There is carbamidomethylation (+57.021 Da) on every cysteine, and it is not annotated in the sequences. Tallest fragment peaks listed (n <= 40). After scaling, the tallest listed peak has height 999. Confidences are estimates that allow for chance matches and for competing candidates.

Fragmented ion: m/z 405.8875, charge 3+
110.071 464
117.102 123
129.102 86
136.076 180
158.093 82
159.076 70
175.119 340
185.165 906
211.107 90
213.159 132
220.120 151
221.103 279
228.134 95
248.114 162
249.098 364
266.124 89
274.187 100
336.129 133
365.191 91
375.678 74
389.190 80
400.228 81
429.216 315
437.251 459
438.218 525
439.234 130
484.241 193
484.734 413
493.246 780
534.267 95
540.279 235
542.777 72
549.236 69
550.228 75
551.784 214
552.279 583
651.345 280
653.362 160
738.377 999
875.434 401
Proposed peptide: LVQHSVDYVR
Reliability: near certain
Formula: C54H86N16O16
Calculated monoisotopic mass: 1214.6408 Da
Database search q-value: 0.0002
From protein: Uncharacterized protein (BN1205_011000, V4Z2T9)
Species: Toxoplasma gondii
Measured neutral mass: 1214.641 Da
Assignments: 110.07: Imm-H | 136.08: Imm-Y | 158.09: y1-NH3 | 175.12: y1 | 185.17: a2 | 213.16: b2 | 228.13: internal VQ | 266.12: internal QH | 274.19: y2 | 365.19: internal VQH | 429.22: y7-H2O^2 | 437.25: y3 | 438.22: y7^2 | 493.25: y8-H2O^2 | 534.27: y4-H2O | 542.78: y9-H2O^2 | 551.78: y9^2 | 552.28: y4 | 651.35: y5 | 738.38: y6 | 875.43: y7

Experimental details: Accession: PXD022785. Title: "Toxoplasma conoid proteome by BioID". Derived from Toxoplasma gondii RH. Conditions of this sample: strain: RH Δku80 TATi; material: tachyzoites; treatment: biotin; dose: 150 µM; time: 24 h; medium: ED1 medium in human foreskin fibroblasts; extract: streptavidin pulldown. Digestion protease: trypsin. Instrument: Q Exactive.